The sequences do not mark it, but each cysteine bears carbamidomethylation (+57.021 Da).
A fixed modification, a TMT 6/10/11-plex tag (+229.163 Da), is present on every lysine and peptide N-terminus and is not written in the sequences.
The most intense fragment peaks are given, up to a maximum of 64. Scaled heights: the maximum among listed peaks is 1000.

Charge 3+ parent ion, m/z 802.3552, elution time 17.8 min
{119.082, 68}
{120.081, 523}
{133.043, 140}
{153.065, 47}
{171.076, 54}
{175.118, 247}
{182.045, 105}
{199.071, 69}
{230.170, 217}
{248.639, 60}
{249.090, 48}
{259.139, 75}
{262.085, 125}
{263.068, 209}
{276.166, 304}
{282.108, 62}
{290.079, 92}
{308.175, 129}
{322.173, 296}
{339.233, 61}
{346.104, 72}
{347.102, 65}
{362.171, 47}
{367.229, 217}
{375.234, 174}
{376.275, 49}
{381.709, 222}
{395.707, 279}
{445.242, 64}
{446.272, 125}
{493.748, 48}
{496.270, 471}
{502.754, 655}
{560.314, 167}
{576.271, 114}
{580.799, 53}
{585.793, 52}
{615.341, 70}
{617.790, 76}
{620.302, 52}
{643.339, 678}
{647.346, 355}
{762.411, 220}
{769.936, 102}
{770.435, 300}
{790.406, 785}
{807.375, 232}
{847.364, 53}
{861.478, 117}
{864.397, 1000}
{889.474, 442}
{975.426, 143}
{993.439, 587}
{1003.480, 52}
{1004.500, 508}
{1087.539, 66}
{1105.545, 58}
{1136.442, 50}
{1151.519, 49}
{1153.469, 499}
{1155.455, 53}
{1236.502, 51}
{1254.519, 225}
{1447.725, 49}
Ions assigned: 175.118 -> y1 +R; 276.166 -> y2 +T; 375.234 -> y3 +V; 446.272 -> y4 +A; 560.314 -> y5 +N; 647.346 -> y6 +S; 807.375 -> y7 +C; 864.397 -> y8 +G; 993.439 -> y9 +E; 1153.469 -> y10 +C; 1254.519 -> y11 +T; 367.229 -> b1 +H; 496.270 -> b2 +E; 248.639 -> b2++; 643.339 -> b3 +F; 322.173 -> b3++; 790.406 -> b4 +F; 395.707 -> b4++; 889.474 -> b5 +V; 445.242 -> b5++; 1004.500 -> b6 +D; 502.754 -> b6++; 576.271 -> b7++ +M(ox); 259.139 -> y2-NH3; 847.364 -> y8-NH3; 975.426 -> y9-H2O; 1136.442 -> y10-NH3; 1236.502 -> y11-H2O; 493.748 -> b6-H2O++; 1087.539 -> b7-CH4SO; 617.790 -> b8-H2O++; 339.233 -> a1; 615.341 -> a3; 762.411 -> a4; 861.478 -> a5; 249.090 -> int. M(ox)T; 262.085 -> int. TC; 263.068 -> int. DM(ox); 290.079 -> int. CE; 347.102 -> int. CEG; 362.171 -> int. FVD; 120.081 -> imm. F; 133.043 -> imm. C(cam); 230.170 -> cleaved tag
Peptide candidates:
* HEFFVDM(ox)TCEGCSNAVTR - almost certain, 99%
PTMs: oxidation on M7
Precursor error: -0.5 ppm
Matched intensity: 87%
Bond coverage: 17 of 17
Observed mass: 2404.044 Da
Residues the ladder does not order: none

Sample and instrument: The sample originates from Gallus gallus. Sample conditions: strain: specific-pathogen-free chicken; material: bursa of Fabricius; fraction: 5. Digestion protease: trypsin. The mass spectrometer used was Q Exactive Plus, with HCD as the fragmentation method.